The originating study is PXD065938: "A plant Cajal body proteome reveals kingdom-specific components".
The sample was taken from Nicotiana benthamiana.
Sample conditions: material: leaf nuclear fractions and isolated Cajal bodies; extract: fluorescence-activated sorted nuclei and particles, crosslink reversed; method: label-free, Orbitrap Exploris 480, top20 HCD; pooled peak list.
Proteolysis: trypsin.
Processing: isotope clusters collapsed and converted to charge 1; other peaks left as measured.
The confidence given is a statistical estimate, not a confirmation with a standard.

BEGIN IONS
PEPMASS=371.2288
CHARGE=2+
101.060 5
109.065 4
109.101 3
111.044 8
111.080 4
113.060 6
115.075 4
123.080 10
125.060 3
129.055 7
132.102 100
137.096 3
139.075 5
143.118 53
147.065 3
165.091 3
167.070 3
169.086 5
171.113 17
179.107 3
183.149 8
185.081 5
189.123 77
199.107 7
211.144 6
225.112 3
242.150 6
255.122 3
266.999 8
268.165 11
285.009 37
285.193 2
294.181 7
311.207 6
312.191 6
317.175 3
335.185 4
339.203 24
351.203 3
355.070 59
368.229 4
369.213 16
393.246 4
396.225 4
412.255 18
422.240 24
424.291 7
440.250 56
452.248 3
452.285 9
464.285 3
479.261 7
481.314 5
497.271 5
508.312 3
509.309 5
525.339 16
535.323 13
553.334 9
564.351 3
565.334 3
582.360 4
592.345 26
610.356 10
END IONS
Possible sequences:
- TPLGALGL (85%)
- anything else (15%)
Formula: C34H60N8O10 | Error: -0.3 ppm | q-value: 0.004
Peak identities: [(132.102, "y1"), (171.113, "a2"), (183.149, "internal PL-28"), (189.123, "y2"), (199.107, "b2"), (211.144, "internal PL"), (242.150, "internal LGA"), (268.165, "internal PLG"), (294.181, "b3-18"), (312.191, "b3"), (339.203, "internal PLGA"), (351.203, "b4-18"), (369.213, "b4"), (412.255, "a5"), (422.240, "b5-18"), (440.250, "b5"), (452.285, "internal PLGAL"), (509.309, "internal PLGALG"), (525.339, "a6"), (535.323, "b6-18"), (553.334, "b6"), (582.360, "a7"), (592.345, "b7-18"), (610.356, "b7")]